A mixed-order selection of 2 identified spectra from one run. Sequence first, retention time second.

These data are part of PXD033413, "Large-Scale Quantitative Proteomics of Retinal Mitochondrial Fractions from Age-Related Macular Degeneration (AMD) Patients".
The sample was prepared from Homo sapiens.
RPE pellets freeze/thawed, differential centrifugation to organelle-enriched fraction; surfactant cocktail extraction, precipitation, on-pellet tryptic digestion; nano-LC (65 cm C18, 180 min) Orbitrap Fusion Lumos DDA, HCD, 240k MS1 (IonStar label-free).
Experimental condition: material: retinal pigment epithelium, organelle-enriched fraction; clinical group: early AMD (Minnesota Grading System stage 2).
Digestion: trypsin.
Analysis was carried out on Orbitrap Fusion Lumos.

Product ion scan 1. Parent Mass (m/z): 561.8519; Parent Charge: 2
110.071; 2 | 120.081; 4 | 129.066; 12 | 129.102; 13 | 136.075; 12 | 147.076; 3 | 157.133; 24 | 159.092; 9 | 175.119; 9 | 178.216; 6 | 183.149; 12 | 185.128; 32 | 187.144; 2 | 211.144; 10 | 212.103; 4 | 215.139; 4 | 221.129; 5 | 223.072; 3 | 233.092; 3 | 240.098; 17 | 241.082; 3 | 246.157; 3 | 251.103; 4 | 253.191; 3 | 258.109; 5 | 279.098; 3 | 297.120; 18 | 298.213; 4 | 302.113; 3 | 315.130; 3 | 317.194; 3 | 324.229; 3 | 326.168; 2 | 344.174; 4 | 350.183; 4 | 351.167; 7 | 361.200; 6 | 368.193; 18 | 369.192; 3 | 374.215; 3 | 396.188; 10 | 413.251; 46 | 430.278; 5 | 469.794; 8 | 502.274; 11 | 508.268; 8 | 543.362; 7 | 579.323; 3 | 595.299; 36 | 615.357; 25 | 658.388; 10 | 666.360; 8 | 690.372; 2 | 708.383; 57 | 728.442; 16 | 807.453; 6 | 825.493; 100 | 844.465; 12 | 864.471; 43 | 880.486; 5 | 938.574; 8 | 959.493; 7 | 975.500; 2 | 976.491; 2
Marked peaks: a2 (157.133) | y1 (175.119) | b2 (185.128) | y2 (246.157) | b3 (298.213) | LLP internal (324.229) | y3 (374.215) | y7++ (413.251) | y8++ (469.794) | y4 (502.274) | y5 (615.357) | y6 (728.442) | y7 (825.493) | y8 (938.574)
Proposed sequence: ALLPLLQQAR
Chance of being right: 99%
Also possible: none
RT (min): 98.0

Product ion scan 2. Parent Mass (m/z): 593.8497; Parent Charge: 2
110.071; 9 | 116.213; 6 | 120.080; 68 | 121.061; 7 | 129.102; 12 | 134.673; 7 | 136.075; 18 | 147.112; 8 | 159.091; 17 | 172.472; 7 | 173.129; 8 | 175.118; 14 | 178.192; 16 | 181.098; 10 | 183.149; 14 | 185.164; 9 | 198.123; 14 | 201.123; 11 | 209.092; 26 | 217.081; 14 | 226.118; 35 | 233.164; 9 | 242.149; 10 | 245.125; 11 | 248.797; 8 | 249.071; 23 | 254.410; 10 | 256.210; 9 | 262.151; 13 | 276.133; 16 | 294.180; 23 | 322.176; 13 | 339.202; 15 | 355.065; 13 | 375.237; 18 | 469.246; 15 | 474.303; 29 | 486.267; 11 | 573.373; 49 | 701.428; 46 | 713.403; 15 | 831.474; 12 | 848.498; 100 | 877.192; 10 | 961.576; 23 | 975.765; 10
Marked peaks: Imm-F (120.080) | y1 (175.118) | b3 (242.149) | b4 (339.202) | y3 (375.237) | b5 (486.267) | y6 (701.428) | y7-NH3 (831.474) | y7 (848.498)
Proposed sequence: GALPFTPKSIR
Chance of being right: 95%
Also possible: none
RT (min): 113.2